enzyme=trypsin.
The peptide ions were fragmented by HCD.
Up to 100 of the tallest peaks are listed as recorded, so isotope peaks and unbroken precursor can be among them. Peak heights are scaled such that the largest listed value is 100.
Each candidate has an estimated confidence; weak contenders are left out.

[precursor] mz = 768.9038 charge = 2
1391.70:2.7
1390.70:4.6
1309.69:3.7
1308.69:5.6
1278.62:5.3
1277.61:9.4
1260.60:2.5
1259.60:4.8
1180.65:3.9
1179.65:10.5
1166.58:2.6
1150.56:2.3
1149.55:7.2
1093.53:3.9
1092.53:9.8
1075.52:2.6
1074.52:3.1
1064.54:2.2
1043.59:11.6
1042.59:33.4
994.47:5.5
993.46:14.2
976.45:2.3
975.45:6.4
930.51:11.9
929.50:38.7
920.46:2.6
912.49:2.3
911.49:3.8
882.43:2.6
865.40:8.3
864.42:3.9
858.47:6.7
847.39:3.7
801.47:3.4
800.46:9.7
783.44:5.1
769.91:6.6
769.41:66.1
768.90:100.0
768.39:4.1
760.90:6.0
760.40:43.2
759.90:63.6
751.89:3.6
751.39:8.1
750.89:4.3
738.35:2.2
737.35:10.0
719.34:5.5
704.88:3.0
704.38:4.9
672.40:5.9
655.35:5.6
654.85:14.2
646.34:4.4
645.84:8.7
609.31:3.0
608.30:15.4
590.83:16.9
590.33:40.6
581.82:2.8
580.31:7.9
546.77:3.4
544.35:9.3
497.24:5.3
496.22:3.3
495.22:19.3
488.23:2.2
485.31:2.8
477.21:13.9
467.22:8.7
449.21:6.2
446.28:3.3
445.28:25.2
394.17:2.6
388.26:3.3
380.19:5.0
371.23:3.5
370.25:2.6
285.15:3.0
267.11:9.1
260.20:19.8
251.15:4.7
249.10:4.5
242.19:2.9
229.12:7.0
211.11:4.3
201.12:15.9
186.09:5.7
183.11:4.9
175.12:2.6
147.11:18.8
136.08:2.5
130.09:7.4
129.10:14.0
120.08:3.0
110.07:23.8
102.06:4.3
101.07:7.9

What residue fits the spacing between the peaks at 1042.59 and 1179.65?
The two peaks differ by 137.06; this matches histidine (H), residue mass 137.06.

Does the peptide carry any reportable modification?
Yes, modified as follows: deamidation on Q1.

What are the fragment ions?
| m/z | ion |
|---|---|
| 147.11 | y_1 +K |
| 260.20 | y_2 +L |
| 388.26 | y_3 +Q |
| 445.28 | y_4 +G |
| 544.35 | y_5 +V |
| 672.40 | y_6 +Q |
| 800.46 | y_7 +Q |
| 929.50 | y_8 +E |
| 1042.59 | y_9 +L |
| 1179.65 | y_10 +H |
| 590.33 | y_10++ |
| 1308.69 | y_11 +E |
| 654.85 | y_11++ |
| 704.38 | y_12++ +V |
| 229.12 | b_2 +Q(deam)V |
| 495.22 | b_4 +EH |
| 608.30 | b_5 +L |
| 737.35 | b_6 +E |
| 865.40 | b_7 +Q |
| 993.46 | b_8 +Q |
| 497.24 | b_8++ |
| 1092.53 | b_9 +V |
| 546.77 | b_9++ |
| 1149.55 | b_10 +G |
| 1277.61 | b_11 +Q |
| 1390.70 | b_12 +L |
| 129.10 | y_1-H2O |
| 130.09 | y_1-NH3 |
| 242.19 | y_2-H2O |
| 370.25 | y_3-H2O |
| 371.23 | y_3-NH3 |
| 783.44 | y_7-NH3 |
| 911.49 | y_8-H2O |
| 581.82 | y_10-NH3++ |
| 645.84 | y_11-H2O++ |
| 211.11 | b_2-H2O |
| 477.21 | b_4-H2O |
| 719.34 | b_6-H2O |
| 847.39 | b_7-H2O |
| 975.45 | b_8-H2O |
| 488.23 | b_8-H2O++ |
| 1074.52 | b_9-H2O |
| 1259.60 | b_11-H2O |
| 102.06 | a_1 |
| 201.12 | a_2 |
| 467.22 | a_4 |
| 580.31 | a_5 |
| 1064.54 | a_9 |
| 759.90 | p-H2O++ |
| 768.90 | p++ |
| 186.09 | int(GQ) |
| 249.10 | int(EH-H2O) |
| 251.15 | int(HL) |
| 267.11 | int(EH) |
| 285.15 | int(QVG) |
| 380.19 | int(EHL) |
| 101.07 | imm. Q |
| 110.07 | imm. H |
| 446.28 | y_4 M+1 |
| 496.22 | b_4 M+1 |
| 590.83 | y_10++ M+1 |
| 609.31 | b_5 M+1 |
| 646.34 | y_11-H2O++ M+1 |
| 655.35 | y_11++ M+1 |
| 704.88 | y_12++ M+1 |
| 738.35 | b_6 M+1 |
| 760.40 | p-H2O++ M+1 |
| 760.90 | p-H2O++ M+2 |
| 769.41 | p++ M+1 |
| 769.91 | p++ M+2 |
| 801.47 | y_7 M+1 |
| 912.49 | y_8-H2O M+1 |
| 930.51 | y_8 M+1 |
| 976.45 | b_8-H2O M+1 |
| 994.47 | b_8 M+1 |
| 1043.59 | y_9 M+1 |
| 1075.52 | b_9-H2O M+1 |
| 1093.53 | b_9 M+1 |
| 1150.56 | b_10 M+1 |
| 1180.65 | y_10 M+1 |
| 1260.60 | b_11-H2O M+1 |
| 1278.62 | b_11 M+1 |
| 1309.69 | y_11 M+1 |
| 1391.70 | b_12 M+1 |

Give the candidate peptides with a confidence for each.
Q(deam)VEHLEQQVGQLK
Reliability: 99%

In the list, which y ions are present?
y1, y2, y3, y4, y5, y6, y7, y8, y9, y10, y11 and y12.

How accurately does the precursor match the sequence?
The m/z calculates to 768.9045, so the error is -0.9 ppm.

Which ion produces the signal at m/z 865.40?
m/z 865.40 is b_7: the first 7 residues (QVEHLEQ), charge 1+.

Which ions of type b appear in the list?
b2, b4, b5, b6, b7, b8, b9, b10, b11 and b12.